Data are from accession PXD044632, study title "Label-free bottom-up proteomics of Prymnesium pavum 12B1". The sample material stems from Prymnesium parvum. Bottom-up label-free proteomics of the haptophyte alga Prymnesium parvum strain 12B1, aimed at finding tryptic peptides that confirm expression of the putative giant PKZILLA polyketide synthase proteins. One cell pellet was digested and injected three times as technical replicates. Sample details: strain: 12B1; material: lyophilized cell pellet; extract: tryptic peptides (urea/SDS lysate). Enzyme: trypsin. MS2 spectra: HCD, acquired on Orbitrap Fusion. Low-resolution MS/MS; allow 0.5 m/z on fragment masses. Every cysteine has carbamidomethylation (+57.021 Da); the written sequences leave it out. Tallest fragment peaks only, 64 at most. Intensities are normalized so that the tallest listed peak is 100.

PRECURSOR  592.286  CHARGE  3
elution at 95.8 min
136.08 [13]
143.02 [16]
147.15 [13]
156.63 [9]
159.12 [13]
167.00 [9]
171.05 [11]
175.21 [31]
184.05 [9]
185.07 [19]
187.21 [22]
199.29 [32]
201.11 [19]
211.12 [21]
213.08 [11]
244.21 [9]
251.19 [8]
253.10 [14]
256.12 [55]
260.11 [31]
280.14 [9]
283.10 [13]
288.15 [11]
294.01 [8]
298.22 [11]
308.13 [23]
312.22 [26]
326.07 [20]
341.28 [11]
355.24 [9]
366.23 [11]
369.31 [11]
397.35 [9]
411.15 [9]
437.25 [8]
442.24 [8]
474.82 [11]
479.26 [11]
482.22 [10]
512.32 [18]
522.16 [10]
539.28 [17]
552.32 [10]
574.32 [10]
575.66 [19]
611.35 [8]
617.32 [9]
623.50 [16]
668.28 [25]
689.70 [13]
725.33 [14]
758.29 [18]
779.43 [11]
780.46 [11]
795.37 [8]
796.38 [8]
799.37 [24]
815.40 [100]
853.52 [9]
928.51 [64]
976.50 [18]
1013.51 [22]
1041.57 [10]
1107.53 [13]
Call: [Gln->pyro-Glu]-QTLADIHDVMEQVHR
Certainty: very strong, 99%
Mods: cyclisation to pyroglutamate on the N-terminus | Formula: C75H119N23O25S | Share of listed intensity explained: 29% | Bonds covered: 11 of 14 | From protein: Uncharacterized protein (AB1Y20_006457, A0AB34J0P6) | Location: 125-139 | Species: Prymnesium parvum | Observed mass: 1773.836 Da
Ion assignments: 156.63: y2^2+; 175.21: y1; 185.07: a2; 199.29: b4^2+; 213.08: b2; 298.22: a3; 312.22: y2; 397.35: b4; 411.15: y3; 512.32: b5; 539.28: y4; 668.28: y5; 725.33: y12^2+; 799.37: y6; 976.50: b9; 1013.51: y8; 1107.53: b10